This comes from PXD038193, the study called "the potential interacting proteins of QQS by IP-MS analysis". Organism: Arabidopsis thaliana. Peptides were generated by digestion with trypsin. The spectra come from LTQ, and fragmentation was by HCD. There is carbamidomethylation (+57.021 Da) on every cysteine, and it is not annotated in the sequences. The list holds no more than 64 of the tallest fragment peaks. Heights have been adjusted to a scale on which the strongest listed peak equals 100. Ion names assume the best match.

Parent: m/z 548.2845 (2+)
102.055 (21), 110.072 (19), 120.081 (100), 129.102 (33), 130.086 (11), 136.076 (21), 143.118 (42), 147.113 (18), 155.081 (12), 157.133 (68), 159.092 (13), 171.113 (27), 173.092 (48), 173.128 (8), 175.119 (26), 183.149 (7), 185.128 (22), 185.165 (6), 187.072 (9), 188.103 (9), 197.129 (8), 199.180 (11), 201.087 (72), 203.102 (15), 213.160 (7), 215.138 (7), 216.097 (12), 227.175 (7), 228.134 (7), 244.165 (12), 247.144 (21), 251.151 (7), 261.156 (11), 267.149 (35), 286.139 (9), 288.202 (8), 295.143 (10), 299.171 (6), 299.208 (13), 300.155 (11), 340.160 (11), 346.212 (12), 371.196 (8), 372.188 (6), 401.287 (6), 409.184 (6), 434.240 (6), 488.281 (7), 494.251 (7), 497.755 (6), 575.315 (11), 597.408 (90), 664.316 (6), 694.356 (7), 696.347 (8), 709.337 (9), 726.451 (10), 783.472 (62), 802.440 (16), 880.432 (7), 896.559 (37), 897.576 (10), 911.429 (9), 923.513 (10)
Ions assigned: imm(H) (110.072), a2 (157.133), imm(W) (159.092), b2 (185.128), y2 (203.102), b3 (299.171), y3 (340.160), y6 (696.347), y8 (911.429)
Best hit: AINTGWLHPS
Confidence: weak, 50%
Not ruled out: another sequence or form [weak, 50%]
Measured neutral mass: 1094.554 Da